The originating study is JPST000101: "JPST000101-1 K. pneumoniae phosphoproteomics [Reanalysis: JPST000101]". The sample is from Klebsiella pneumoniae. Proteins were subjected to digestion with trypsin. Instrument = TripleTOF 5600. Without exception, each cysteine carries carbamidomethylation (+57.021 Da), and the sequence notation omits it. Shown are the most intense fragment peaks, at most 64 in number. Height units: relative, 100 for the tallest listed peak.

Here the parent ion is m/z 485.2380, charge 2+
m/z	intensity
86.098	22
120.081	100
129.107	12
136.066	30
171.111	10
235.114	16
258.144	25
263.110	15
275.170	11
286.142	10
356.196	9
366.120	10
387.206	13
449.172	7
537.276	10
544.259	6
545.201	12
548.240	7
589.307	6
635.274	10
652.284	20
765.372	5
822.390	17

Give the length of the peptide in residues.
Length: 8 residues.

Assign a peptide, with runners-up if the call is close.
FGIDDFQK, probability 99%

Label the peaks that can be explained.
86.098 (imm. L/I); 120.081 (imm. F); 171.111 (internal-GI); 258.144 (y(2)-NH3); 275.170 (y(2)); 537.276 (y(4)); 548.240 (b(5)); 635.274 (y(5)-NH3); 652.284 (y(5)); 765.372 (y(6)); 822.390 (y(7))

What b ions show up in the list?
b5.